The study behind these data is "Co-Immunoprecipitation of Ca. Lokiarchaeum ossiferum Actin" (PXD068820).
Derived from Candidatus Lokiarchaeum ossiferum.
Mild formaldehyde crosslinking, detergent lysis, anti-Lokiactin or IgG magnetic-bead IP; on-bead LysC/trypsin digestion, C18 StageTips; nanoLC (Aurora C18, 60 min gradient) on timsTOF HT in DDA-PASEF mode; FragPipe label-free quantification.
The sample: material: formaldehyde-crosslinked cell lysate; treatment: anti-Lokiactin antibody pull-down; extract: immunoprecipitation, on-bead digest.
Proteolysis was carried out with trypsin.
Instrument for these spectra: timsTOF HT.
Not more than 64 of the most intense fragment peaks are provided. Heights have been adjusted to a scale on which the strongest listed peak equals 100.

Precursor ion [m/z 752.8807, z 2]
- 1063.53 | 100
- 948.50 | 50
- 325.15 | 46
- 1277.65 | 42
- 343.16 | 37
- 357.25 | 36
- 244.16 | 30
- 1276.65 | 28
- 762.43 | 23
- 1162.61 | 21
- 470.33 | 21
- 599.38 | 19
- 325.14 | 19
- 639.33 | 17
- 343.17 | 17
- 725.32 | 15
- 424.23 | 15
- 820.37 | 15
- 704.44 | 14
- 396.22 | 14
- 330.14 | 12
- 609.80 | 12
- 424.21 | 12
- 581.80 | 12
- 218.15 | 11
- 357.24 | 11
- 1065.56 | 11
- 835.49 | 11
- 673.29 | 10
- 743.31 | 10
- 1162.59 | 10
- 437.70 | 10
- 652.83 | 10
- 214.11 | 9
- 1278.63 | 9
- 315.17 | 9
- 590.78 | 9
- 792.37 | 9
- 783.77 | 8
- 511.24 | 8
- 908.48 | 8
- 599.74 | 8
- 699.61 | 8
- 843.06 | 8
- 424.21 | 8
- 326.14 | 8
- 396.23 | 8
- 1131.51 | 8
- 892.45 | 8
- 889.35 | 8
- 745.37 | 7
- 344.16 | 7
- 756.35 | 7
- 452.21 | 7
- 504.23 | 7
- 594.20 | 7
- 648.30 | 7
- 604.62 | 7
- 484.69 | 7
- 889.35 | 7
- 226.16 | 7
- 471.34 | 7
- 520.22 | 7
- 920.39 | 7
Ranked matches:
1) EVNVDDAYEILPK - confident, 99%
Modifications: none
Elemental formula: C67H105N15O24
Precursor error: +0.8 ppm
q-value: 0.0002
From protein: Crotonobetainyl-CoA reductase (NEF87_001191, A0ABY6HN16)
Observed mass: 1503.747 Da
Fragment assignments:
y2: 244.16
a3: 315.17
b3-H2O: 325.15
b3-NH3: 326.14
b3: 343.16
y3: 357.25
b4-H2O: 424.21
y4: 470.33
y10^2: 581.80
y5: 599.38
b7-H2O: 725.32
b7: 743.31
y6: 762.43
b8-NH3: 889.35
y8: 948.50
y9: 1063.53
b10-NH3: 1131.51
y10: 1162.61
y11: 1276.65
y11+i: 1277.65